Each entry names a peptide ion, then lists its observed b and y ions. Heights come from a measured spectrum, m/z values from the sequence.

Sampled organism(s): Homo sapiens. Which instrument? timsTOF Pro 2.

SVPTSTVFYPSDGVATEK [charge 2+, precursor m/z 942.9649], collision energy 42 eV
-----
1601.769 | 3 <y15>,
1500.722 | 4 <y14>,
1437.690 | 5 <b14>,
1413.690 | 6 <y13>,
1312.642 | 7 <y12>,
1213.573 | 26 <y11>,
1066.505 | 35 <y10>,
982.488 | 20 <b9>,
903.442 | 100 <y9>,
819.425 | 16 <b8>,
806.389 | 9 <y8>,
719.357 | 6 <y7>,
672.356 | 25 <b7>,
604.330 | 17 <y6>,
573.288 | 23 <b6>,
547.309 | 7 <y5>,
472.240 | 9 <b5>,
448.240 | 11 <y4>,
385.208 | 8 <b4>,
377.203 | 15 <y3>,
284.160 | 9 <b3>,
276.155 | 9 <y2>
-----

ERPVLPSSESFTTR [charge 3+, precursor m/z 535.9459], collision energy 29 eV
-----
1082.548 | 24 <b10>,
1011.474 | 36 <y9>,
914.421 | 21 <y8>,
866.473 | 33 <b8>,
827.389 | 42 <y7>,
779.441 | 44 <b7>,
740.357 | 42 <y6>,
716.359 | 23 <b13^2+>,
612.317 | 88 <y11^2+>,
611.315 | 70 <y5>,
595.356 | 100 <b5>,
524.283 | 48 <y4>,
506.241 | 36 <y9^2+>,
498.261 | 38 <b9^2+>,
482.272 | 93 <b4>,
457.714 | 44 <y8^2+>,
390.224 | 14 <b7^2+>,
377.214 | 69 <y3>,
298.182 | 44 <b5^2+>,
286.151 | 33 <b2>,
276.167 | 70 <y2>
-----

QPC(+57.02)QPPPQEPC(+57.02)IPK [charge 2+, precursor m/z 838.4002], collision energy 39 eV
-----
1162.593 | 35 <y10>,
1065.540 | 26 <y9>,
1062.467 | 25 <b9>,
968.487 | 9 <y8>,
871.434 | 44 <y7>,
614.333 | 38 <y5>,
611.261 | 36 <b5>,
514.208 | 100 <b4>,
386.149 | 39 <b3>,
244.166 | 43 <y2>
-----

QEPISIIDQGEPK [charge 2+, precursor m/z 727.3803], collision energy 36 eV
-----
1210.595 | 48 <b11>,
1196.652 | 70 <y11>,
1099.599 | 24 <y10>,
986.515 | 100 <y9>,
899.483 | 53 <y8>,
786.399 | 45 <y7>,
673.315 | 58 <y6>,
558.288 | 67 <y5>,
555.277 | 62 <b5>,
468.245 | 53 <b4>,
430.230 | 53 <y4>,
373.208 | 98 <y3>,
355.161 | 61 <b3>,
258.108 | 81 <b2>,
244.166 | 85 <y2>
-----

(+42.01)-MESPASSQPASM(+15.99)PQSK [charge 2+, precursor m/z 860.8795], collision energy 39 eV
-----
1076.504 | 71 <y10>,
861.413 | 54 <y8>,
860.345 | 72 <b8>,
693.324 | 73 <y6>,
487.186 | 100 <b4>,
459.256 | 71 <y4>
-----